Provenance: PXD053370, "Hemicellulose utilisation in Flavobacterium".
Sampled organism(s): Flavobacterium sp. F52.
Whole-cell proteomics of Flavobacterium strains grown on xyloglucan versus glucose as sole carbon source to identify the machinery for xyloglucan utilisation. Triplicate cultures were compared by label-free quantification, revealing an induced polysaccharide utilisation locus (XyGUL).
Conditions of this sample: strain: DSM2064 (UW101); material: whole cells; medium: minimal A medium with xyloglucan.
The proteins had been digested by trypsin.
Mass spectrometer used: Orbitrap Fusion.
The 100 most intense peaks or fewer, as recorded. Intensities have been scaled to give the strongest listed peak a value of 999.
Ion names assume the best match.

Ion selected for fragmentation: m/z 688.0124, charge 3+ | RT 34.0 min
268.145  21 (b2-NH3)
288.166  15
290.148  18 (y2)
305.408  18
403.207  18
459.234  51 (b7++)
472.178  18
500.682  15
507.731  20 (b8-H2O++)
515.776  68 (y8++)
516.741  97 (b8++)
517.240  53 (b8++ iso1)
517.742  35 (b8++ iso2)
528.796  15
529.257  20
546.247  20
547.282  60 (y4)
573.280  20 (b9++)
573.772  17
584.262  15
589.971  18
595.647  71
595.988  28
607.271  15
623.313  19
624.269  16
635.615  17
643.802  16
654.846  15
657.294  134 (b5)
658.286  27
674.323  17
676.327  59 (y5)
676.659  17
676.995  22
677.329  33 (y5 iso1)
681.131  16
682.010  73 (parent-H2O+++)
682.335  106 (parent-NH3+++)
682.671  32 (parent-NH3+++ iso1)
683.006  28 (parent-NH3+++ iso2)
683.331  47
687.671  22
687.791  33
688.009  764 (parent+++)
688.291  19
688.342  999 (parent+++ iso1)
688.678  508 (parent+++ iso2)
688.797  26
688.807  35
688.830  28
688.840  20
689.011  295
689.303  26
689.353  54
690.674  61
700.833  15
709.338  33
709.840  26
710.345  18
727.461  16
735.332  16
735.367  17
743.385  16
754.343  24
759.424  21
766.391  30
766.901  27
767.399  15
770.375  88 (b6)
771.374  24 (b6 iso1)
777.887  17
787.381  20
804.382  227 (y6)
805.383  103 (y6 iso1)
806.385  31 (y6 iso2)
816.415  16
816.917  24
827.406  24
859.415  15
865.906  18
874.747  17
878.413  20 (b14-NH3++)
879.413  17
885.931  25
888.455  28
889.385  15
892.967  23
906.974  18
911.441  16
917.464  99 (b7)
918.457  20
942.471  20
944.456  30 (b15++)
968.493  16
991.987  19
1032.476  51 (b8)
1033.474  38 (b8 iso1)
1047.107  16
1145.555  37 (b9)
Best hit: QRDEQIFDLIQEEKDR
Conf.: near certain
Chemical formula: C87H140N26O32
Mass error: +1.3 ppm
Intensity explained: 68%
Stretches of unproven order: Q1-Q5, E13-K14